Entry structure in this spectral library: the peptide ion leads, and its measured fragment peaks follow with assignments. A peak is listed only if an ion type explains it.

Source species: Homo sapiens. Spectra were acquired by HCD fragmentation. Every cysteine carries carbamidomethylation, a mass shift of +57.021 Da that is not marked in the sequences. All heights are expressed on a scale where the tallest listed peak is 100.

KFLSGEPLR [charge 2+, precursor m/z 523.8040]
771.438 ... 100% [y7]
918.508 ... 81% [y8]
658.354 ... 69% [y6]
385.257 ... 19% [y3]
571.321 ... 16% [y5]
515.295 ... 15% [precursor-NH3^2+]
175.119 ... 11% [y1]
276.172 ... 9% [b2]
368.229 ... 9% [y3-NH3]
371.245 ... 8% [b3-H2O]
389.256 ... 8% [b3]
120.082 ... 6% [immonium F]
259.143 ... 6% [b2-NH3]
258.161 ... 5% [b2-H2O]
233.166 ... 4% [internal-FL-CO]
514.801 ... 4% [precursor-H2O^2+]
662.352 ... 4% [b6]
201.124 ... 4% [internal-LS]
754.413 ... 3% [y7-NH3]
211.144 ... 2% [internal-PL]
361.261 ... 2% [a3]
753.426 ... 2% [y7-H2O]
514.303 ... 1% [y4]
640.342 ... 1% [y6-H2O]
173.129 ... 1% [internal-LS-CO]
458.278 ... 1% [b4-H2O]
476.293 ... 1% [b4]
158.093 ... 1% [y1-NH3]
261.160 ... 1% [internal-FL]
183.149 ... 1% [internal-PL-CO]
Confidence in the match: 99%

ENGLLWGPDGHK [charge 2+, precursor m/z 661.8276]
610.295 ... 100% [y6]
796.374 ... 79% [y7]
909.461 ... 43% [y8]
396.189 ... 42% [b4-H2O]
341.193 ... 26% [y3]
283.104 ... 25% [b3-H2O]
301.114 ... 23% [b3]
226.082 ... 21% [b2-H2O]
509.271 ... 17% [b5-H2O]
553.276 ... 15% [y5]
199.181 ... 13% [internal-LL-CO]
592.286 ... 12% [y6-H2O]
285.156 ... 10% [internal-NGL]
778.367 ... 9% [y7-H2O]
110.072 ... 5% [immonium H]
129.102 ... 5% [y1-H2O]
414.200 ... 5% [b4]
386.204 ... 5% [a4]
147.113 ... 5% [y1]
695.356 ... 5% [b6-H2O]
195.089 ... 4% [internal-GH]
227.176 ... 4% [internal-LL]
244.093 ... 4% [b2]
130.086 ... 4% [y1-NH3]
535.269 ... 4% [y5-H2O]
1079.557 ... 3% [y10]
398.241 ... 3% [internal-NGLL]
159.091 ... 3% [immonium W]
Confidence in the match: 99%